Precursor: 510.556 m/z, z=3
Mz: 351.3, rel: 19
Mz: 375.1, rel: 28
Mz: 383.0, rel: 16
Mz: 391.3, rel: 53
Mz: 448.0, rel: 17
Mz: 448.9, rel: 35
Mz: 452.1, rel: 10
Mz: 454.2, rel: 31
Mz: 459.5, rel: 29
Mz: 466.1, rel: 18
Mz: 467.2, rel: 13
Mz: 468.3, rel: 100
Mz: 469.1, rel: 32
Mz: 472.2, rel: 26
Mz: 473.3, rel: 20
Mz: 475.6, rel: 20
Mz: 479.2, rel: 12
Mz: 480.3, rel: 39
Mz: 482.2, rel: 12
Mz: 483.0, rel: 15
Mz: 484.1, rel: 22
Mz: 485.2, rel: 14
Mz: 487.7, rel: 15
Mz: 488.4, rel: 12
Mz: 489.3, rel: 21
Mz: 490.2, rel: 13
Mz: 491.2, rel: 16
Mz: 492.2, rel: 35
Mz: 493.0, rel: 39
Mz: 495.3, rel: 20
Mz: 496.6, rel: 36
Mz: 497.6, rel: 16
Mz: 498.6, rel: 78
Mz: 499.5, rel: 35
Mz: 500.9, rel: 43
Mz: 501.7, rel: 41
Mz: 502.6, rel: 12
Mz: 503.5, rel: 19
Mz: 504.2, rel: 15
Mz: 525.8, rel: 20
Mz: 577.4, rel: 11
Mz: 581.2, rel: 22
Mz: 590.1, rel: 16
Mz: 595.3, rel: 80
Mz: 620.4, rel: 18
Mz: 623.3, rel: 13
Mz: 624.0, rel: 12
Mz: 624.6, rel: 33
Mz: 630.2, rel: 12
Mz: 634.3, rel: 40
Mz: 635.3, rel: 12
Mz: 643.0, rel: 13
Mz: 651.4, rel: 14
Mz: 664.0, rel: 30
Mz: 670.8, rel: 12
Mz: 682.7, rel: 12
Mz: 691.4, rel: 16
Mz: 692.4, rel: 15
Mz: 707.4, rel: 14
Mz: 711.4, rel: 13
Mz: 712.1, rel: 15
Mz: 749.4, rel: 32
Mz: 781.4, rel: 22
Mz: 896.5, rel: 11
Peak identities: 351.3 = y3; 375.1 = b6^2; 391.3 = y6^2; 448.9 = y7^2; 468.3 = b7^2; 480.3 = y4; 525.8 = b8^2; 595.3 = y5; 634.3 = b5; 635.3 = b5 13C; 664.0 = b10^2; 749.4 = b6; 781.4 = y6; 896.5 = y7
Plausible peptides:
1. KNDFEDWDEFGK - 0.99
Formula: C69H92N16O24; Calculated mass: 1528.6470 Da; Intensity explained: 33%; Backbone bonds with an ion: 6 of 11; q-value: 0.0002; Measured neutral mass: 1528.646 Da

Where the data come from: The study's record names Bathymodiolus thermophilus and Bathymodiolus azoricus. Experimental condition: material: gill tissue. Digest: trypsin. Low-resolution MS/MS; allow 0.5 m/z on fragment masses.